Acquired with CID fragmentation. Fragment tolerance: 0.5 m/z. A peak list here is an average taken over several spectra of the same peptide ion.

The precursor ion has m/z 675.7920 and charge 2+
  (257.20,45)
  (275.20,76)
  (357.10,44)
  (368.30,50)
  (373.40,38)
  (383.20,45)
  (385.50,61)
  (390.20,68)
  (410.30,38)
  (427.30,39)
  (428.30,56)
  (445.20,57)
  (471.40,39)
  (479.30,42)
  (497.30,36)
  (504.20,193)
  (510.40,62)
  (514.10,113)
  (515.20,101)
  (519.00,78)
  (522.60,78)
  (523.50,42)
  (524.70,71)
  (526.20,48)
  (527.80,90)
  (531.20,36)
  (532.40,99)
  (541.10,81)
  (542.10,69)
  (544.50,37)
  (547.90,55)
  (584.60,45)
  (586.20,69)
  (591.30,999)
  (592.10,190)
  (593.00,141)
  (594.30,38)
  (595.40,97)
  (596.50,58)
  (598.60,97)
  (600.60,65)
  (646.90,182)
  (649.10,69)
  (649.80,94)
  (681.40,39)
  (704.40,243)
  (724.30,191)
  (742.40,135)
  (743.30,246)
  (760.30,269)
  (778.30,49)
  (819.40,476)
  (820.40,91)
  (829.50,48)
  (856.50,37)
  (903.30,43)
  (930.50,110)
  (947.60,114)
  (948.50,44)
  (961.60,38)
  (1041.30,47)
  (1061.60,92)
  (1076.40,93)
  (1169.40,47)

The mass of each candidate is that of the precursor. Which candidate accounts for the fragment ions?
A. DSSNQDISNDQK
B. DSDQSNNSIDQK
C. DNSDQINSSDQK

A, that is, DSSNQDISNDQK.

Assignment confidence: near certain, 99%
Ion assignments: 257.20: y2-18 | 275.20: y2 | 390.20: y3 | 410.30: y7(2+) | 504.20: y4 or a5 | 514.10: b5-18 | 532.40: b5 | 591.30: y5 | 704.40: y6 | 742.40: b7-18 | 743.30: b7-17 | 760.30: b7 | 819.40: y7 | 820.40: y7 M+1 | 829.50: b8-18 | 930.50: y8-17 | 947.60: y8 | 948.50: y8 M+1 | 1061.60: y9 | 1076.40: b10